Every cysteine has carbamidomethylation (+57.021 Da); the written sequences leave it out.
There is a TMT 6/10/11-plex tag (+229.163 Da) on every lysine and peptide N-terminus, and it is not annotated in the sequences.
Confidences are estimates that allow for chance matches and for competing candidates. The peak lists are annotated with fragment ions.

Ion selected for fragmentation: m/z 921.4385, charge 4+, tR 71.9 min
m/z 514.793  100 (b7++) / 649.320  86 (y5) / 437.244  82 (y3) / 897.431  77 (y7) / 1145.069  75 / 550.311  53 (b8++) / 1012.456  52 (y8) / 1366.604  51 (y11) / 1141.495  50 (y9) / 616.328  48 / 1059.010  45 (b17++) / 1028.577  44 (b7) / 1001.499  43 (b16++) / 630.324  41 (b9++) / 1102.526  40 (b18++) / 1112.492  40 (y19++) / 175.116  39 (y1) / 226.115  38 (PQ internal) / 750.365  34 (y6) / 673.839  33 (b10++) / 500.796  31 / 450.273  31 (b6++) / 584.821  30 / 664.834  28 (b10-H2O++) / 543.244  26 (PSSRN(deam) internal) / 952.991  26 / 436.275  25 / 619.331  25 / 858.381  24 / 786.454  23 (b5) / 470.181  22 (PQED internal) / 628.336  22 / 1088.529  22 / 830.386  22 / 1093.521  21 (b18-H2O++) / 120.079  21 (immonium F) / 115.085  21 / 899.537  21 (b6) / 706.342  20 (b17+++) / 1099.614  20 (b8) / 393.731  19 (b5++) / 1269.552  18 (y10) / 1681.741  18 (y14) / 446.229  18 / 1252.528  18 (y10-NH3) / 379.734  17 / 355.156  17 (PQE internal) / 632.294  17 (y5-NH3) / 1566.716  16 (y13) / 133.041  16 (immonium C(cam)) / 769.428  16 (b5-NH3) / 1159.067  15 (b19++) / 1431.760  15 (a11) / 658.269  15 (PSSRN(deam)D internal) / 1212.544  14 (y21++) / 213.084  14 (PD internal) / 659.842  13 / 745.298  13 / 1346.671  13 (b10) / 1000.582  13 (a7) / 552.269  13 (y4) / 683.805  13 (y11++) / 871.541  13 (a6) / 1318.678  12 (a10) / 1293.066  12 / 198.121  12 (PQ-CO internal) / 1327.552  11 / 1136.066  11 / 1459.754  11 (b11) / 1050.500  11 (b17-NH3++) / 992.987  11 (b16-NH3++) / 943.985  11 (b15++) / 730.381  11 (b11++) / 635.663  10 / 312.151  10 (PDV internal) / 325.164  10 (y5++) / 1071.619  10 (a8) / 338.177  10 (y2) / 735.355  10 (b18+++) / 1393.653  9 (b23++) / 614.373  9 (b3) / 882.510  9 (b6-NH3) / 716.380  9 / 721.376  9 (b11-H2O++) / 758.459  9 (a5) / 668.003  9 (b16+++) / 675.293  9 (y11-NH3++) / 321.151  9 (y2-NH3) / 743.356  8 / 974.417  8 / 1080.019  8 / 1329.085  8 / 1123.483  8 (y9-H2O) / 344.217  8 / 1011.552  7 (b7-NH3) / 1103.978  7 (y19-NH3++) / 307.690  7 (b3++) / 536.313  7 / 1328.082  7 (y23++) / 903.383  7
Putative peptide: RVETALEACSLPSSRN(deam)DSIPQEDFTPDVYR, probable, 95%
Elemental formula: C154[13C]4H249N42[15N]O56S
Theoretical neutral mass: 3681.7784 Da
Error: -14.5 ppm
Explained intensity: 76%
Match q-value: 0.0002
From protein: 1-phosphatidylinositol 4,5-bisphosphate phosphodiesterase beta-1 (Plcb1, Q9Z1B3)
Location: 184-213
Species: Mus musculus
Observed mass: 3681.725 Da
Residues the ladder does not order: R1-E3, T4-A5, P12-R15

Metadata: Taxon: Mus musculus. The digesting enzyme was trypsin. Fragment spectra were generated by HCD and measured on Orbitrap Exploris 240.